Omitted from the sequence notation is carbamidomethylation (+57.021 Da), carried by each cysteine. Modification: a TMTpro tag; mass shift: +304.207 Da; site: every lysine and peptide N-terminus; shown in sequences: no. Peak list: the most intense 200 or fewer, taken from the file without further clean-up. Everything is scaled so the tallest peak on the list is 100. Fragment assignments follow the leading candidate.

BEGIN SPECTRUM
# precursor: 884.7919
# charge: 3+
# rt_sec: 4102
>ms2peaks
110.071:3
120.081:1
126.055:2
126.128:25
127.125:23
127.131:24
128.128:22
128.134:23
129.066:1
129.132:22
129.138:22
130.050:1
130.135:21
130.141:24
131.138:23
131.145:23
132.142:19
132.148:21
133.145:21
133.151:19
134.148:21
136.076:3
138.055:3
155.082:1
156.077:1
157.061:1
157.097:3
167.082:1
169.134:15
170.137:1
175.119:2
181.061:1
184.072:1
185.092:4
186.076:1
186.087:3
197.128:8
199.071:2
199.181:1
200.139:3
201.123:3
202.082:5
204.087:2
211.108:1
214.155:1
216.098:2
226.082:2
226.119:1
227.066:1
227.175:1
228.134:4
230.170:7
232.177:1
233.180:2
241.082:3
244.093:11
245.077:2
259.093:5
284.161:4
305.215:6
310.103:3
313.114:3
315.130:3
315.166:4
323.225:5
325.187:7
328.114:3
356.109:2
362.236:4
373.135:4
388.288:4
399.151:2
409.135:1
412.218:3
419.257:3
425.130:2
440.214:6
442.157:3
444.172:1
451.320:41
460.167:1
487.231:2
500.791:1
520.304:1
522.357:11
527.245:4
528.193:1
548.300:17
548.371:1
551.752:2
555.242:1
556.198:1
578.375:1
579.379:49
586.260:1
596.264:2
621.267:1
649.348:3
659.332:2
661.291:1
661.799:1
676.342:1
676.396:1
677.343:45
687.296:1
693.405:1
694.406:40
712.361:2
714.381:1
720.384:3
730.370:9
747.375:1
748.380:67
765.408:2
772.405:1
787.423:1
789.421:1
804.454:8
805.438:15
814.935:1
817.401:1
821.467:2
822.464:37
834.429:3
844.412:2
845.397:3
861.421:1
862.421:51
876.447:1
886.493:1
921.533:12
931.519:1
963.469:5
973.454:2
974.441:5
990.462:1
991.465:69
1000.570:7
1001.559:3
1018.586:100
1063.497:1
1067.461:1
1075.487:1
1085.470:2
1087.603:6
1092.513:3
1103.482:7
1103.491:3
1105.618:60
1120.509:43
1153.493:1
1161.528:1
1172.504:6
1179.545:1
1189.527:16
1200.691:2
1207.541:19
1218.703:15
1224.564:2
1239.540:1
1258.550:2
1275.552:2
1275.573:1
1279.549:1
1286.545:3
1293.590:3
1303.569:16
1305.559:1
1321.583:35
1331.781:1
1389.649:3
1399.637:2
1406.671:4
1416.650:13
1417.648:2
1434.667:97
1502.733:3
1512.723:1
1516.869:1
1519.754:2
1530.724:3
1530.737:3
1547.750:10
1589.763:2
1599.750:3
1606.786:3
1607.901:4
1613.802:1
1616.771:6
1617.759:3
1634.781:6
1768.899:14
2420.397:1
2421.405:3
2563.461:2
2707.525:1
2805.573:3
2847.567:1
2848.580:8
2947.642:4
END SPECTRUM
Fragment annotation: 451.32 [y1 +K], 522.36 [y2 +A], 579.38 [y3 +G], 694.41 [y4 +D], 822.46 [y5 +Q], 921.53 [y6 +V], 1018.59 [y7 +P], 1105.62 [y8 +S], 1218.70 [y9 +L], 1331.78 [y10 +L], 362.24 [b1 +G], 419.26 [b2 +G], 548.30 [b3 +E], 677.34 [b4 +E], 748.38 [b5 +A], 862.42 [b6 +N], 991.47 [b7 +E], 1120.51 [b8 +E], 1207.54 [b9 +S], 1321.58 [b10 +N], 1434.67 [b11 +L], 1547.75 [b12 +L], 1634.78 [b13 +S], 676.40 [y4-H2O], 804.45 [y5-H2O], 805.44 [y5-NH3], 1000.57 [y7-H2O], 1001.56 [y7-NH3], 500.79 [y7-H2O 2+], 1087.60 [y8-H2O], 1200.69 [y9-H2O], 659.33 [b4-H2O], 730.37 [b5-H2O], 844.41 [b6-H2O], 845.40 [b6-NH3], 973.45 [b7-H2O], 974.44 [b7-NH3], 1103.48 [b8-NH3], 1189.53 [b9-H2O], 1303.57 [b10-H2O], 1416.65 [b11-H2O], 1530.72 [b12-NH3], 1616.77 [b13-H2O], 520.30 [a3], 649.35 [a4], 720.38 [a5], 834.43 [a6], 963.47 [a7], 1092.51 [a8], 1179.55 [a9], 1293.59 [a10], 1406.67 [a11], 1519.75 [a12], 1606.79 [a13], 129.07 [internal GA], 157.10 [internal SP-CO], 167.08 [internal SP-H2O], 169.13 [internal PV-CO], 184.07 [internal SN-H2O], 185.09 [internal SP], 186.09 [internal AN], 197.13 [internal PV], 199.18 [internal LL-CO], 200.14 [internal NL-CO], 201.12 [internal LS], 202.08 [internal SN], 216.10 [internal NE-CO], 226.08 [internal NE-H2O], 227.18 [internal LL], 228.13 [internal NL], 241.08 [internal EE-H2O], 244.09 [internal NE], 259.09 [internal EE], 284.16 [internal SPV], 315.13 [internal EAN], 315.17 [internal SNL], 325.19 [internal PVQ], 373.14 [internal NEE], 412.22 [internal SPVQ], 440.21 [internal PVQD], 444.17 [internal EEAN], 460.17 [internal NEES], 305.22 [cleaved tag], 126.13 [reporter], 127.13 [reporter], 127.13 [reporter], 128.13 [reporter], 128.13 [reporter], 129.13 [reporter], 129.14 [reporter], 130.14 [reporter], 130.14 [reporter], 131.14 [reporter], 131.15 [reporter], 132.14 [reporter], 132.15 [reporter], 133.15 [reporter], 133.15 [reporter], 134.15 [reporter], 170.14 [internal PV-CO 13C], 1417.65 [b11-H2O 13C]
Possible peptides:
- GGEEANEESNLLSPVQDGAK | 99%
Modified residues: only the fixed ones | Elemental formula: C99[13C]14H184N26[15N]4O42 | Theoretical neutral mass: 2651.3535 Da | Error: +0.1 ppm | Intensity explained: 88% | Cleavages seen: 19 of 19 | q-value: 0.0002 | Taxon: Rattus norvegicus | Measured neutral mass: 2651.354 Da | Order taken from the database: none

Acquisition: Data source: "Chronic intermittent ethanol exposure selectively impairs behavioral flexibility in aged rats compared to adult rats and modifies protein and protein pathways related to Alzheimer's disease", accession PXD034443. Taxon: Rattus norvegicus. Proteolysis: trypsin. The instrument used was Q Exactive HF.